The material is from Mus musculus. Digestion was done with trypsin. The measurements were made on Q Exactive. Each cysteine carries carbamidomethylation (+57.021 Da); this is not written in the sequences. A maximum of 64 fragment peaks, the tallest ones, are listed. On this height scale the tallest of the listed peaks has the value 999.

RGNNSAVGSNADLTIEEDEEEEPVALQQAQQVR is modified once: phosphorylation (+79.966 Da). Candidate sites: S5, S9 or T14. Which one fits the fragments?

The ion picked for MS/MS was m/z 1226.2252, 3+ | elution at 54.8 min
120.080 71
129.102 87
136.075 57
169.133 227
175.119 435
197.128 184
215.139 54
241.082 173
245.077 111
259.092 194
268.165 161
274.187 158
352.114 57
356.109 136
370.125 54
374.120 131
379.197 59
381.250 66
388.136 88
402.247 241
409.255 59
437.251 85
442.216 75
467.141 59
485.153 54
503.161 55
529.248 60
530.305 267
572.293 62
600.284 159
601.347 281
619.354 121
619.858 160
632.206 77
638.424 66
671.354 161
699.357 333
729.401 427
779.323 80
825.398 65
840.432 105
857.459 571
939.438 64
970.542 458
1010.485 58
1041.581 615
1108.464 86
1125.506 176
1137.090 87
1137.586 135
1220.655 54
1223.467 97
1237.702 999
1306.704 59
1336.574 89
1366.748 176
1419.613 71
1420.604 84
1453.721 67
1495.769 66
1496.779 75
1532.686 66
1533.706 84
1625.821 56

S9, not S5, is consistent with b5 at 529.248, b6 at 600.284 and b7 at 699.357. The ions b11 at 1108.464 and b13 at 1336.574 fit S9 and not T14. It is on S9, making the peptide RGNNSAVGS[Phospho]NADLTIEEDEEEEPVALQQAQQVR.

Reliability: high
Explained peaks: 169.133 [int. PV-CO] | 175.119 [y1] | 197.128 [int. PV] | 215.139 [int. LT] | 241.082 [int. EE-H2O] | 245.077 [int. ED] | 259.092 [int. EE] | 268.165 [int. PVA] | 274.187 [y2] | 356.109 [int. EED-H2O] | 370.125 [int. EEE-H2O] | 374.120 [int. EED] | 381.250 [int. PVAL] | 388.136 [int. EEE] | 402.247 [y3] | 442.216 [b4] | 503.161 [int. EEDE] | 529.248 [b5] | 530.305 [y4] | 572.293 [a6] | 600.284 [b6] | 601.347 [y5] | 619.354 [y11++] | 619.858 [y11++ 13C] | 671.354 [a7] | 699.357 [b7] | 729.401 [y6] | 825.398 [b9-H3PO4] | 840.432 [y7-NH3] | 857.459 [y7] | 939.438 [b10-H3PO4] | 970.542 [y8] | 1010.485 [b11-H3PO4] | 1041.581 [y9] | 1108.464 [b11] | 1125.506 [b12-H3PO4] | 1237.702 [y11] | 1336.574 [b13] | 1366.748 [y12] | 1419.613 [b14-H2O] | 1532.686 [b15-H2O]